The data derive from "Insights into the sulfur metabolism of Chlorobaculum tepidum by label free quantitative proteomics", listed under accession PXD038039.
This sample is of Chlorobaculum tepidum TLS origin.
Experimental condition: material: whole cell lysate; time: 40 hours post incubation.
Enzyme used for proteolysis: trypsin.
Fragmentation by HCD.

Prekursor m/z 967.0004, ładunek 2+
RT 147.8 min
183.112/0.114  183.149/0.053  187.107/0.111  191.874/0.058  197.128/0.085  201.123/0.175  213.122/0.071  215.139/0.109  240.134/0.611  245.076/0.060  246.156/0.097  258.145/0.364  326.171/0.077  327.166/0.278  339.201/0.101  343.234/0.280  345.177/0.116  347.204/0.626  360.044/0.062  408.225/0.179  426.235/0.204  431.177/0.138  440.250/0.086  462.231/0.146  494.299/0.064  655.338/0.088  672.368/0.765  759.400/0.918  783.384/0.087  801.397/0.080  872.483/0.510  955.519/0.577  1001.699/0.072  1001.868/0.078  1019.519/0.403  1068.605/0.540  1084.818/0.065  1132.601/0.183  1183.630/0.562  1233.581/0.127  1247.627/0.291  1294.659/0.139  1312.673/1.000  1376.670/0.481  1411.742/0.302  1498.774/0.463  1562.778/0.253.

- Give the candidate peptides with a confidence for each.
  LSGLSVEDIM[+15.9949]LSPIDTAR
Confidence: 99%

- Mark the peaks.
  183.112: b2-H2O; 187.107: internal SV; 201.123: b2; 240.134: b3-H2O; 245.076: internal ED; 246.156: y2; 258.145: b3; 326.171: internal PID; 345.177: internal SGLS; 347.204: y3; 431.177: internal SVED; 440.250: b5-H2O; 462.231: y4; 655.338: y6-NH3; 672.368: y6; 759.400: y7; 783.384: b8-H2O; 801.397: b8; 872.483: y8; 955.519: y9-CH4SO; 1019.519: y9; 1068.605: y10-CH4SO; 1132.601: y10; 1183.630: y11-CH4SO; 1247.627: y11; 1312.673: y12-CH4SO; 1376.670: y12; 1411.742: y13-CH4SO; 1498.774: y14-CH4SO; 1562.778: y14

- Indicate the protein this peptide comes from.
  Bifunctional NAD(P)H-hydrate repair enzyme (nnrE, Q8KD16), residues 405 to 422.

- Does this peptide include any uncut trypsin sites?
  No.

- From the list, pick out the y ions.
  y2, y3, y4, y6, y7, y8, y9, y10, y11, y12 and y14.

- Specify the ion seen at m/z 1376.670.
  The m/z 1376.670 peak is y12, meaning the last 12 residues (EDIMLSPIDTAR), charge 1+.